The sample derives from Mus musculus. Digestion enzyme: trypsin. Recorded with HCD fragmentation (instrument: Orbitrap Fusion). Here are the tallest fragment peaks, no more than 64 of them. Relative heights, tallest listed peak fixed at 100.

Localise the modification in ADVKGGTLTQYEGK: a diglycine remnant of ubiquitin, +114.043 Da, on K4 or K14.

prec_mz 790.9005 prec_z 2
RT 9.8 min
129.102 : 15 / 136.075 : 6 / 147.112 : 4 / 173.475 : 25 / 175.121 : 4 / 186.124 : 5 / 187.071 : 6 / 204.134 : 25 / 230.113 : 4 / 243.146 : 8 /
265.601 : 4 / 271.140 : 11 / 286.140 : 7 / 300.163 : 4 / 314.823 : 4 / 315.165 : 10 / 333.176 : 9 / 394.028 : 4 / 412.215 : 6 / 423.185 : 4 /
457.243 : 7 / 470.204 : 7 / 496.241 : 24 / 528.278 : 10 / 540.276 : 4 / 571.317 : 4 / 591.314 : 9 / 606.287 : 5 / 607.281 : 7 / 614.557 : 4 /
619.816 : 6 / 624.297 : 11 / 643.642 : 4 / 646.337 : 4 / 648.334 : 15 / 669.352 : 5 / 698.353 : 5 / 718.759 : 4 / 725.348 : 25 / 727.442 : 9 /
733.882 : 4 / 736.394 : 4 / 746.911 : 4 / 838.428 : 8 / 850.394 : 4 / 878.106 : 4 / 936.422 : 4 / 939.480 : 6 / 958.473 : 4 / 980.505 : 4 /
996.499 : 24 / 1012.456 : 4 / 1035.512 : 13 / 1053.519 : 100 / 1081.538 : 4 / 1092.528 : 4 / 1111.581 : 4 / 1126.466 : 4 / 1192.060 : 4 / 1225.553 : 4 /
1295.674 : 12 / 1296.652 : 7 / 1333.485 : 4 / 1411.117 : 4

The signal assigned to y2 at 204.134, y4 at 496.241 and y6 at 725.348 is compatible with K4 and not with K14. The answer is K4, corresponding to ADVK(+114.04)GGTLTQYEGK.

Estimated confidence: 99%
Peaks accounted for: y1-H2O = 129.102; imm Y = 136.075; y1 = 147.112; y2-H2O = 186.124; b2 = 187.071; y2 = 204.134; internal TQ = 230.113; b3 = 286.140; y3-H2O = 315.165; y3 = 333.176; internal DVK(+114.04) = 457.243; y4 = 496.241; b4 = 528.278; y5-H2O = 606.287; y5 = 624.297; y11++ = 648.334; y6 = 725.348; y7 = 838.428; y8 = 939.480; y9 = 996.499; y10-H2O = 1035.512; y10 = 1053.519; y11 = 1295.674